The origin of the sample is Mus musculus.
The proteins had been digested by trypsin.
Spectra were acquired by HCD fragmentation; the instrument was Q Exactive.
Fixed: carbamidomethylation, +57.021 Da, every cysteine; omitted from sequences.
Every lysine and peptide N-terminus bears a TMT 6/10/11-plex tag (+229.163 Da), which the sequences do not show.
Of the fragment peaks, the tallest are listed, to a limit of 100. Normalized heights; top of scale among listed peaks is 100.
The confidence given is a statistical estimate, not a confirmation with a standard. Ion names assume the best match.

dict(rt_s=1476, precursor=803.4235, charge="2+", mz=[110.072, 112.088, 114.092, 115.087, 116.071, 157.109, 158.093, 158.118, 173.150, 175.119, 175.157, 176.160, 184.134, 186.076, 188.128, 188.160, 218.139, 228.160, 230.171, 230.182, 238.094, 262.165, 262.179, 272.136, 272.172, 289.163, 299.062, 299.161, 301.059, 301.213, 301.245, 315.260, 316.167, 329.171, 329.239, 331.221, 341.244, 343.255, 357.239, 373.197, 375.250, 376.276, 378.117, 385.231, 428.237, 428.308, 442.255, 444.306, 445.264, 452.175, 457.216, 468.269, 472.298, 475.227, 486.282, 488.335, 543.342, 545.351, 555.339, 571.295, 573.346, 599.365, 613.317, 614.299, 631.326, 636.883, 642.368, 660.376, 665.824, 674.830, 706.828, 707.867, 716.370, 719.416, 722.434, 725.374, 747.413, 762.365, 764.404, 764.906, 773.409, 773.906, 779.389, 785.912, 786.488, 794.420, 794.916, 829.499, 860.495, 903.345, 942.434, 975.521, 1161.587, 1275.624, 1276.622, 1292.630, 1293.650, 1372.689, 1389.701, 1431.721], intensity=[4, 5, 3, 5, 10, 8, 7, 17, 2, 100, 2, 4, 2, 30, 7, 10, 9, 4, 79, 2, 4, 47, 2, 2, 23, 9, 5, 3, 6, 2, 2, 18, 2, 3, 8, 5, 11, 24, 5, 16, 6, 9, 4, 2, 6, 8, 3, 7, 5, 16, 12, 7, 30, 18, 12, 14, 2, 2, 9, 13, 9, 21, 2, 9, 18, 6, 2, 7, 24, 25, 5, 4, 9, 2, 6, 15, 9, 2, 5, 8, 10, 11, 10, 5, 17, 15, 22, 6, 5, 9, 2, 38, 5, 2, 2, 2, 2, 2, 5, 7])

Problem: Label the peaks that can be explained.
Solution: y1 +R (175.119), y2 +R (331.221), y3 +N (445.264), y5 +GE (631.326), b1 +I (343.255), b2 +E (472.298), b3 +T (573.346), b4 +S (660.376), b5 +S (747.413), b6 +L (860.495), b7 +D (975.521), b9 +GE (1161.587), b10 +N (1275.624), b11 +R (1431.721), b11++ (716.370), y1-H2O (157.109), y1-NH3 (158.093), y3-NH3 (428.237), y5-H2O (613.317), y5-NH3 (614.299), b3-H2O (555.339), b4-H2O (642.368), a1 (315.260), a2 (444.306), a3 (545.351), a5 (719.416), precursor-H2O++ (794.420), precursor-NH3++ (794.916), int GENR (457.216), Imm-R-NH3 (112.088), tag ion (230.171), b10 isotope (1276.622)

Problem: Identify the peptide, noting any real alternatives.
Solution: IETSSLDGENRR, probability 0.99

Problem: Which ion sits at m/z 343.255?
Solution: The ion b1 accounts for m/z 343.255: the first residue (I), charge 1+.

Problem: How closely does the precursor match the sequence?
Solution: The deviation from the calculated m/z of 803.4233 is +0.2 ppm.

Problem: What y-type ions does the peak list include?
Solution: y1, y2, y3 and y5.